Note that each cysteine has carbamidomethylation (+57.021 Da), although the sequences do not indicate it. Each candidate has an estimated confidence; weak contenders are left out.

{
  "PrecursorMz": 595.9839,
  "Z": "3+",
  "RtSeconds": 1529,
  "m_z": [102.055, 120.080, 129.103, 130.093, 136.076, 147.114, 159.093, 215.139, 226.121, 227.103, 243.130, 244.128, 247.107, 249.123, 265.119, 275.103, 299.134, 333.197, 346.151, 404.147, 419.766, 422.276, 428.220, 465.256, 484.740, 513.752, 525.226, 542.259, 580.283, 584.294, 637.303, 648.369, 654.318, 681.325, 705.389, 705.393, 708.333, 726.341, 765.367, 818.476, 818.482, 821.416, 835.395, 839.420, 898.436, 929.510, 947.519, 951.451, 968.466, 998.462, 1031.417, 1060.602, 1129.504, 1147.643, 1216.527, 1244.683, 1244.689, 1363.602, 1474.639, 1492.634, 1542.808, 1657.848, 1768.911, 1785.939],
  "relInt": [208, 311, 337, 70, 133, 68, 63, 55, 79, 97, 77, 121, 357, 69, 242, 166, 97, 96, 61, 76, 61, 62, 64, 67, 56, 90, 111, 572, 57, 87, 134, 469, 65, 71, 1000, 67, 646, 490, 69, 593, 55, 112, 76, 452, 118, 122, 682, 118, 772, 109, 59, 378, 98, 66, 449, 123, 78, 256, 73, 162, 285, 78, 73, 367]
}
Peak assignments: 147.114 = y1 +K; 422.276 = y3 +FK; 648.369 = y5 +PE; 705.393 = y6 +G; 818.476 = y7 +L; 947.519 = y8 +E; 1060.602 = y9 +I; 1147.643 = y10 +S; 1244.689 = y11 +P; 1542.808 = y14 +PSN; 1657.848 = y15 +D; 244.128 = b2 +KD; 428.220 = b4 +PS; 542.259 = b5 +N; 726.341 = b7 +PS; 839.420 = b8 +I; 968.466 = b9 +E; 484.740 = b9++; 129.103 = y1-H2O; 929.510 = y8-H2O; 465.256 = y8-H2O++; 226.121 = b2-H2O; 227.103 = b2-NH3; 525.226 = b5-NH3; 708.333 = b7-H2O; 821.416 = b8-H2O; 951.451 = b9-NH3; 1785.939 = prec; 299.134 = int(PSN); 102.055 = imm. E; 120.080 = imm. F
Match: KDPSNPSIELGPEFKK (prob. 99%)
Formula: C80H128N20O26; Precursor error: -0.6 ppm; Matched intensity: 63%; Backbone bonds with an ion: 12 of 15; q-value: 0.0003; From protein: UTP--glucose-1-phosphate uridylyltransferase (E5676_scaffold451G001650, A0A5D3BPF1); Protein positions: 394-409; Organism: Cucumis melo; Precursor neutral mass: 1784.930 Da; Order not fixed by the main ion series: P3-S4, P12-E13, F14-K15

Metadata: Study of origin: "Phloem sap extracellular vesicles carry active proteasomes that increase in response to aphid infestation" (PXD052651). Derived from Cucumis melo var. momordica. Protease used: trypsin. The mass spectrometer used for acquisition was TripleTOF 5600.